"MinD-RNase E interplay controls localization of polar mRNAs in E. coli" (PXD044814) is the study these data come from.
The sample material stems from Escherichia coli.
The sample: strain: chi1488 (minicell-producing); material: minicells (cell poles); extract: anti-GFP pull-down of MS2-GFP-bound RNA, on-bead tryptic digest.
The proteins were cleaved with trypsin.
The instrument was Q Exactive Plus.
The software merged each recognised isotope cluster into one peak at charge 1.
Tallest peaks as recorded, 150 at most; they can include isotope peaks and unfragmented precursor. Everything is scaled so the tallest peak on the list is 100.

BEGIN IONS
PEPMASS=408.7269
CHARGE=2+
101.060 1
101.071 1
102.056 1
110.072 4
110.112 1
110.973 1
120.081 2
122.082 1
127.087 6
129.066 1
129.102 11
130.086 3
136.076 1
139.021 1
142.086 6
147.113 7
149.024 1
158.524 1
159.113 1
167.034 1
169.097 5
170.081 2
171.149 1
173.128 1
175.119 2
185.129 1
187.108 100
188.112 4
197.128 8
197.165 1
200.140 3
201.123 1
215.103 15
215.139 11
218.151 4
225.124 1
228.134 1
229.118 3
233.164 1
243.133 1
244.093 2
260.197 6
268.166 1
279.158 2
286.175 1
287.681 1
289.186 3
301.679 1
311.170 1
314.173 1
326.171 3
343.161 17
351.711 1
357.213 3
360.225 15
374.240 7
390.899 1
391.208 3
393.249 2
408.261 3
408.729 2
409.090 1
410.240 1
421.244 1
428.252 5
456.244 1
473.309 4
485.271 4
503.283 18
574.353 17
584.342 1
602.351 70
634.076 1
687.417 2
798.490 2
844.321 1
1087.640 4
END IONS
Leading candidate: DVVENIK, 0.99
Modifications: none; Elemental formula: C35H61N9O13; Intensity explained: 68%; Bond coverage: 5 of 6; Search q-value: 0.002; Source protein: Prophage bactoprenol glucosyl transferase homolog (yfdH, P77293); Order taken from the database: D1-V2
Matched peaks:
- 102.06: imm(E)
- 129.10: y_1-18
- 130.09: y_1-17
- 147.11: y_1
- 187.11: a_2
- 188.11: a_2 M+1
- 200.14: int NI-28
- 201.12: int VE-28
- 215.10: b_2
- 228.13: int NI
- 229.12: int VE
- 244.09: int EN
- 260.20: y_2
- 286.18: a_3
- 301.68: y_5^2
- 314.17: b_3
- 343.16: int VEN
- 357.21: y_3-17
- 374.24: y_3
- 408.73: p^2
- 456.24: int VENI
- 485.27: y_4-18
- 503.28: y_4
- 584.34: y_5-18
- 602.35: y_5